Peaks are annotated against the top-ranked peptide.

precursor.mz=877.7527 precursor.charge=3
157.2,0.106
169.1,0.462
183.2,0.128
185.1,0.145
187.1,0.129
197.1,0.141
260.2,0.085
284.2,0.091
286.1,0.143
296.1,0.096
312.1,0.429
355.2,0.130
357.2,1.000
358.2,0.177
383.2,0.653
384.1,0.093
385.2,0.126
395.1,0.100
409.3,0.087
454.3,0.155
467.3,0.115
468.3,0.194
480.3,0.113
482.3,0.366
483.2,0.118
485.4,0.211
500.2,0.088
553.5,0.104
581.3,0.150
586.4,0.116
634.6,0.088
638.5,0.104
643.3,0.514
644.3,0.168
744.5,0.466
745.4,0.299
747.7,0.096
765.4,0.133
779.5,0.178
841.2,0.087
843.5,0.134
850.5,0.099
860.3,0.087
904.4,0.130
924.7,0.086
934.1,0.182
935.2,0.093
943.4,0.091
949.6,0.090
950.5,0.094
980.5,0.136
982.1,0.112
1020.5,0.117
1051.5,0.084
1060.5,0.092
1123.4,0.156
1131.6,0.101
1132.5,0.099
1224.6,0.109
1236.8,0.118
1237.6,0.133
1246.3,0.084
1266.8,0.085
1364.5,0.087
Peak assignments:
ion	m/z
y2	260.2
y3	357.2
y4	485.4
y5	586.4
y6	643.3
y7	744.5
y8	843.5
y9	980.5
y10	1131.6
y17²⁺	934.1
b2	185.1
b8	765.4
b8²⁺	383.2
b13	1224.6
y4-H2O	467.3
b11-H2O	1020.5
a2	157.2
y4-NH3 or a5	468.3
y3 13C	358.2
y6 13C	644.3
Assignment: LAPVDAVVGESADFEC[Trioxidation]HVTGTQPIK (prob. 90%)
PTMs: trioxidation on C16; Chemical formula: C113H179N29O41S; Monoisotopic mass: 2630.2534 Da; Precursor mass error: -6.5 ppm; Share of listed intensity explained: 45%; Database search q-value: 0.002; Measured neutral mass: 2630.236 Da; Order taken from the database: L1-A2, P3-V8, G9-D13, F14-E15, I24-K25

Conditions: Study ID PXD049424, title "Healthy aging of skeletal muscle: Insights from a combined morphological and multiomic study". Organism: Homo sapiens. Experimental condition: material: skeletal muscle biopsy; clinical group: healthy (no neuromuscular disorder); extract: whole tissue protein lysate, tryptic digest. Protein digestion was performed with trypsin. Precursors were fragmented using HCD; instrument: Orbitrap Fusion Lumos. Fragment m/z values are accurate only to about 0.5.